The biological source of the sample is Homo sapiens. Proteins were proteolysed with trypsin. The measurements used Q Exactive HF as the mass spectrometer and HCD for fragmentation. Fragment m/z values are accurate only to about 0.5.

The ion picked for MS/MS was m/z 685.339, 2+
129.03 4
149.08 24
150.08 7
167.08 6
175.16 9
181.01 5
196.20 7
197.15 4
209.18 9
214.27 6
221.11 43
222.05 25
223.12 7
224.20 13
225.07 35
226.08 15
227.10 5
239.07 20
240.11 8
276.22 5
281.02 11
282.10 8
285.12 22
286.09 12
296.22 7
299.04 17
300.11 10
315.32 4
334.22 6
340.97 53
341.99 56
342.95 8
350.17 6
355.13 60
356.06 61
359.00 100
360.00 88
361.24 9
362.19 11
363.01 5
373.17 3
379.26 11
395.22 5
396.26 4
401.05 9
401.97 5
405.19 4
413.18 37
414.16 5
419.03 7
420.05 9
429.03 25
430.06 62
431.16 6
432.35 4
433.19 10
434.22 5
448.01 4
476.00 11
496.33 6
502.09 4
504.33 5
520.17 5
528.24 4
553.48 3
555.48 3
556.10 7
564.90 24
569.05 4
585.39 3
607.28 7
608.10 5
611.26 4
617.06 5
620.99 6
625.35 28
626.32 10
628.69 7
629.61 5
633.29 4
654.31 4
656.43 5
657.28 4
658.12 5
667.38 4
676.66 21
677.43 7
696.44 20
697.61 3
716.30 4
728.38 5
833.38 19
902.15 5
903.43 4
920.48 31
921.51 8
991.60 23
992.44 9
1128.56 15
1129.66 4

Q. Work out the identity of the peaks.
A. y1 (175.16); y2 (276.22); y3 (413.18); y4 (528.24); y5 (625.35); y6 (696.44); y7 (833.38); y8 (920.48); y9 (991.60); y10 (1128.56); y10(2+) (564.90); b3 (379.26); y3-H2O (395.22); y5-H2O (607.28); y8-NH3 (903.43); b2-H2O (224.20); b2-NH3 (225.07); b3-NH3 (362.19); b4-NH3 (433.19); b5-NH3 (520.17); b6-H2O (656.43); b7-NH3 (728.38); a2 (214.27); prec-H2O(2+) (676.66); y3 iso1 (414.16); y5 iso1 (626.32); y6 iso1 (697.61); y8 iso1 (921.51); y9 iso1 (992.44); y10 iso1 (1129.66)

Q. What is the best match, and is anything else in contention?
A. QLHASHAPDHTR (99%)

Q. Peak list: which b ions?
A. b3.

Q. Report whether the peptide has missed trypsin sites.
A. None were missed.